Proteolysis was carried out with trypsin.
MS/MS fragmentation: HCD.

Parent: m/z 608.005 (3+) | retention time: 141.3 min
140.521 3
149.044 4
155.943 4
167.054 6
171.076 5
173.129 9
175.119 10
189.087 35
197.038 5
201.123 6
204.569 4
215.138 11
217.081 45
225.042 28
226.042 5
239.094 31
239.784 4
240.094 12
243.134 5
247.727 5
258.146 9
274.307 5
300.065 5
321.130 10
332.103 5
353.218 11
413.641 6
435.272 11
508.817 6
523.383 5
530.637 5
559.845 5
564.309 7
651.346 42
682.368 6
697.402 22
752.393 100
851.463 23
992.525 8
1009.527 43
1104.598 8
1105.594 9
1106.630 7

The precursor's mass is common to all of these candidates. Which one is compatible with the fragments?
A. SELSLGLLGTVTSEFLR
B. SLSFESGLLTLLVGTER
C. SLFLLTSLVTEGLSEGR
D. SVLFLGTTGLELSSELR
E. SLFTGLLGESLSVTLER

Option A. Matches (b and y ions) = 8 for A, 2 for B, 2 for C, 2 for D and 2 for E.

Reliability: 0.99
Fragment ions: 752.393 (y6), 217.081 (b2), 1009.527 (y9), 651.346 (y5), 189.087 (a2), 851.463 (y7), 435.272 (y3), 215.138 (internal EL-CO), 175.119 (y1), 1105.594 (y10-NH3), 173.129 (internal LS-CO), 258.146 (internal SLG), 1104.598 (y10-H2O), 564.309 (y4), 201.123 (internal LS), 243.134 (internal EL)